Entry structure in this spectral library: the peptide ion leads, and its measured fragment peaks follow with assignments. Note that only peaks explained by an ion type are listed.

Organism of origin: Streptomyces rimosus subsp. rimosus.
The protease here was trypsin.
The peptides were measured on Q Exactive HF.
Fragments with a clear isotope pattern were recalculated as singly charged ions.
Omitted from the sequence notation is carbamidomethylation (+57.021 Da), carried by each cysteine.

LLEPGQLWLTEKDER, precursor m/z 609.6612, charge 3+
175.120,0.51 <y1>
199.181,1.00 <a2>
227.176,0.63 <b2>
283.141,0.59 <int(PGQ)>
304.162,0.72 <y2>
396.227,0.15 <int(PGQL)>
547.288,0.15 <y4>
582.305,0.12 <int(PGQLW)>
676.323,0.13 <y5>
777.376,0.56 <y6>
890.460,0.75 <y7>
1076.538,0.95 <y8>
1189.625,0.30 <y9>
1374.693,0.20 <y11>
1471.755,0.73 <y12>
1582.793,0.14 <y13-H2O>
Conf.: firm, 99%